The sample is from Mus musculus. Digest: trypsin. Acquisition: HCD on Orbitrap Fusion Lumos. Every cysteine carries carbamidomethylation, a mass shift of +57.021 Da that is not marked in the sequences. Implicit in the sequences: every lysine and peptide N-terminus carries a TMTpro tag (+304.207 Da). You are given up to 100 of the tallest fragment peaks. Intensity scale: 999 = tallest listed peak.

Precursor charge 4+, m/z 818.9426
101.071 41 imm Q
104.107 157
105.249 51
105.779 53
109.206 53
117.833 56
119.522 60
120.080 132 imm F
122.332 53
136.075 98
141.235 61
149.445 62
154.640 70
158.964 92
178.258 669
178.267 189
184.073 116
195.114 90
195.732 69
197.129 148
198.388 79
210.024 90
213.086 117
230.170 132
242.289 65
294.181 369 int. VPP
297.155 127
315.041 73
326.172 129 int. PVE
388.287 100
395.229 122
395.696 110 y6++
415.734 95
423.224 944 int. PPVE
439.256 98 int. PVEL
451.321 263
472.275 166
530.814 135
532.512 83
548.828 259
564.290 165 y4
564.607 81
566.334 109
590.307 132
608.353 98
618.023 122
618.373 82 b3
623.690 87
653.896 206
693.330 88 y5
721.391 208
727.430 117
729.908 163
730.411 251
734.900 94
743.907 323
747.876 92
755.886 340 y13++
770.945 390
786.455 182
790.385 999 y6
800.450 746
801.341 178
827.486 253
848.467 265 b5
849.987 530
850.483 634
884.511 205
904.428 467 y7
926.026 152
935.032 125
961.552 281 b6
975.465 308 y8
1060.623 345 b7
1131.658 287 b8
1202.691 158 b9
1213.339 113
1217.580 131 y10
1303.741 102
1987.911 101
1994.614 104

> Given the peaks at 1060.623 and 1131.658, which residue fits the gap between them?
The interval measures 71.035 and matches alanine (A), residue mass 71.037.

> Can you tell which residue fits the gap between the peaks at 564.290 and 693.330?
With a residue mass of 129.043, glutamate (E) matches the gap of 129.040.

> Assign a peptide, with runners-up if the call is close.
{"EAIETIVAAM(ox)SNLVPPVELANPENQFR": "90%"}

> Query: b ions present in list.
b3, b5, b6, b7, b8 and b9.

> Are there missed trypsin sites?
No, none.

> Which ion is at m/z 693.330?
At m/z 693.330 the ion is y5, which denotes the last 5 residues (ENQFR), charge 1+.